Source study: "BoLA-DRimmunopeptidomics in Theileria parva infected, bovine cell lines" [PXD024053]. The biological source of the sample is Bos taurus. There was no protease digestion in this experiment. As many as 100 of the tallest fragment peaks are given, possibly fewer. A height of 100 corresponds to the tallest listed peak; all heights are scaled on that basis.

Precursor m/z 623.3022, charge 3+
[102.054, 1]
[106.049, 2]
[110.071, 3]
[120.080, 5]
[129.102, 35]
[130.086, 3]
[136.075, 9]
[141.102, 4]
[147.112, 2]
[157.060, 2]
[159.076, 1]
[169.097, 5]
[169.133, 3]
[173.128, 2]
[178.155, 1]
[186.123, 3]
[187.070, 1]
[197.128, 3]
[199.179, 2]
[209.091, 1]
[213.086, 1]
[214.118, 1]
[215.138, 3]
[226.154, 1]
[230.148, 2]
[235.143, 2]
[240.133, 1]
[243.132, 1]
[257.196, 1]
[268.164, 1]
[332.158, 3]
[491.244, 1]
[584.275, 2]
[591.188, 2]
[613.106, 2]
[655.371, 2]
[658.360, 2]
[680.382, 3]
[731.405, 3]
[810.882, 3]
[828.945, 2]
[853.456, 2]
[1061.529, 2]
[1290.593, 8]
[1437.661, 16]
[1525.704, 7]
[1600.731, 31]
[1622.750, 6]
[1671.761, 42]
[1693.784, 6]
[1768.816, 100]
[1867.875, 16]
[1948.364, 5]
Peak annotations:
491.244  y5
1061.529  y10
1290.593  y12
1437.661  y13
1600.731  y14
1671.761  y15
1768.816  y16
197.128  b2
268.164  b3
169.133  a2
1867.875  p
141.102  PA-CO internal
159.076  DA-CO internal
169.097  PA internal
187.070  DA internal
230.148  TK internal
332.158  PAY internal
120.080  immonium F
136.075  immonium Y
Candidate: VPAYFNDSQRQATKDAG [0.90]
PTMs: none
Theoretical neutral mass: 1866.8860 Da
Backbone bonds with an ion: 7 of 16
Precursor neutral mass: 1866.885 Da
Order not shown by the fragments: N6-D7, S8-A12, T13-G17